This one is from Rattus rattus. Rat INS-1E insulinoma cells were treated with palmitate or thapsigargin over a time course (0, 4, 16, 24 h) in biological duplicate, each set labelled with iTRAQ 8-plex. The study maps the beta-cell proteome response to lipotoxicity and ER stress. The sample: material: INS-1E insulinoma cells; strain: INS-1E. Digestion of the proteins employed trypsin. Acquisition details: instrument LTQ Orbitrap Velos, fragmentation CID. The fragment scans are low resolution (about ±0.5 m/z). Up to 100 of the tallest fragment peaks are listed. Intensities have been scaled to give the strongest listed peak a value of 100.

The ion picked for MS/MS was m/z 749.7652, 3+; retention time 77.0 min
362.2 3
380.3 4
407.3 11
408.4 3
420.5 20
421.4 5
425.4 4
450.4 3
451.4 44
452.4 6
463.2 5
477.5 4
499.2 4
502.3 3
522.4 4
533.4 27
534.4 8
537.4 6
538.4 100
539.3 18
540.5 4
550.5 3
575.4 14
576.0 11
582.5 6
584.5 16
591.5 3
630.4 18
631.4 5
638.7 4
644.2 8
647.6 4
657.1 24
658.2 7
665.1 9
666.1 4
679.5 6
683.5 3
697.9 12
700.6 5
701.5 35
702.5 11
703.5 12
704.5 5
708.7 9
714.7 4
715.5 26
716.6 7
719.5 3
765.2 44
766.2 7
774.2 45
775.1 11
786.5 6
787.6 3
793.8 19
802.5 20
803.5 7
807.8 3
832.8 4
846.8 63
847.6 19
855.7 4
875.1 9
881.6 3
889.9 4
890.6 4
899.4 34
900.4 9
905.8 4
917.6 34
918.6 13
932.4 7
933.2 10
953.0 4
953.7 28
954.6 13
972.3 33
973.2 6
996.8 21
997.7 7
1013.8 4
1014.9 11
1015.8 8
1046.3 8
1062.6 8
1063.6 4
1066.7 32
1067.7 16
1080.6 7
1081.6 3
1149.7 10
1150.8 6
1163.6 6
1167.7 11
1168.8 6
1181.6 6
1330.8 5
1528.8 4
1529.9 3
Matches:
1. [iTRAQ8plex]-DLPIPIITYDTYSK[iTRAQ8plex]: high, 90%
Elemental formula: C91[13C]14H167N21[15N]2O30; Theoretical neutral mass: 2246.2660 Da; Precursor error: +3.5 ppm; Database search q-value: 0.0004; From protein: Chimaerin (Chn2, A6K0U4); Location: 358-371; Neutral mass: 2246.274 Da
Annotation:
  451.4 y(1)
  452.4 y(1) M+1
  533.4 b(2)
  534.4 b(2) M+1
  538.4 y(2)
  539.3 y(2) M+1
  575.4 b(8)-18^2+
  584.5 b(8)^2+
  591.5 y(7)^2+
  630.4 b(3)
  631.4 b(3) M+1
  657.1 b(9)-18^2+
  683.5 y(3)-18
  701.5 y(3)
  702.5 y(3) M+1
  715.5 a(4)
  765.2 b(11)-18^2+
  774.2 b(11)^2+
  802.5 y(4)
  803.5 y(4) M+1
  846.8 b(12)-18^2+
  899.4 b(13)^2+
  917.6 y(5)
  918.6 y(5) M+1
  953.7 b(6)
  954.6 b(6) M+1
  1062.6 y(6)-18
  1066.7 b(7)
  1067.7 b(7) M+1
  1080.6 y(6)
  1081.6 y(6) M+1
  1163.6 y(7)-18
  1167.7 b(8)
  1168.8 b(8) M+1
  1181.6 y(7)
  1330.8 b(9)